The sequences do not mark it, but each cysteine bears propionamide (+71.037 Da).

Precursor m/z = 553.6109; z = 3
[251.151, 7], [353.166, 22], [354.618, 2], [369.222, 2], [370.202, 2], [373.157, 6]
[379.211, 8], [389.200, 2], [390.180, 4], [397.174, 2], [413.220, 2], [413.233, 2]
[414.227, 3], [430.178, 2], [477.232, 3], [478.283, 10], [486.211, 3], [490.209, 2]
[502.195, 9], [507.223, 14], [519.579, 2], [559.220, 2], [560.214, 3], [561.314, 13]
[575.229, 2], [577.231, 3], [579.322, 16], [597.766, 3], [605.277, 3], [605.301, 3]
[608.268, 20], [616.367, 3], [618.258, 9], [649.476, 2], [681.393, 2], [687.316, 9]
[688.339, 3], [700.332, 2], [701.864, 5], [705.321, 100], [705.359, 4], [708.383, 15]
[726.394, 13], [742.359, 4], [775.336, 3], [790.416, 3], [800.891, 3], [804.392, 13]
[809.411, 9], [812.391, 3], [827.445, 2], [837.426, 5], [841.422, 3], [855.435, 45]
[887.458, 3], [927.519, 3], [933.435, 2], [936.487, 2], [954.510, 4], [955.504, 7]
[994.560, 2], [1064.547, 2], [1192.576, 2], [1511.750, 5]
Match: LHQVTFEVPTCEGK - almost certain, 99%
PTMs: only the fixed ones
Elemental formula: C73H115N19O23S
Calculated monoisotopic mass: 1657.8134 Da
Error: -1.5 ppm
Bonds covered: 9 of 13
Protein: Synaptoporin (SYNPR, Q8TBG9)
Position in protein: 51-64
Order not fixed by the main ion series: L1-H2, C11-K14
Fragment ions:
[251.151, 7] [b2], [353.166, 22] [y6 2+], [354.618, 2] [none], [369.222, 2] [none], [370.202, 2] [none], [373.157, 6] [int PTC]
[379.211, 8] [b3], [389.200, 2] [none], [390.180, 4] [none], [397.174, 2] [none], [413.220, 2] [none], [413.233, 2] [none]
[414.227, 3] [none], [430.178, 2] [none], [477.232, 3] [int VTFE], [478.283, 10] [b4], [486.211, 3] [none], [490.209, 2] [none]
[502.195, 9] [int PTCE], [507.223, 14] [y4], [519.579, 2] [none], [559.220, 2] [int PTCEG], [560.214, 3] [none], [561.314, 13] [b5-H2O]
[575.229, 2] [none], [577.231, 3] [none], [579.322, 16] [b5], [597.766, 3] [none], [605.277, 3] [none], [605.301, 3] [none]
[608.268, 20] [y5], [616.367, 3] [none], [618.258, 9] [none], [649.476, 2] [none], [681.393, 2] [none], [687.316, 9] [y6-H2O]
[688.339, 3] [none], [700.332, 2] [none], [701.864, 5] [none], [705.321, 100] [y6], [705.359, 4] [none], [708.383, 15] [b6-H2O]
[726.394, 13] [b6], [742.359, 4] [none], [775.336, 3] [none], [790.416, 3] [none], [800.891, 3] [none], [804.392, 13] [y7]
[809.411, 9] [none], [812.391, 3] [none], [827.445, 2] [a7], [837.426, 5] [b7-H2O], [841.422, 3] [none], [855.435, 45] [b7]
[887.458, 3] [none], [927.519, 3] [none], [933.435, 2] [y8], [936.487, 2] [b8-H2O], [954.510, 4] [b8], [955.504, 7] [none]
[994.560, 2] [none], [1064.547, 2] [none], [1192.576, 2] [none], [1511.750, 5] [none]

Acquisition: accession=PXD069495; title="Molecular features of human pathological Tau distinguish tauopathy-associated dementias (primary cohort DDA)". The analysed material came from Homo sapiens. Sample conditions: material: cerebral cortex; clinical group: chronic traumatic encephalopathy; extract: sarkosyl-insoluble fraction. The peptides result from digestion with trypsin. The instrument in this experiment was timsTOF Pro.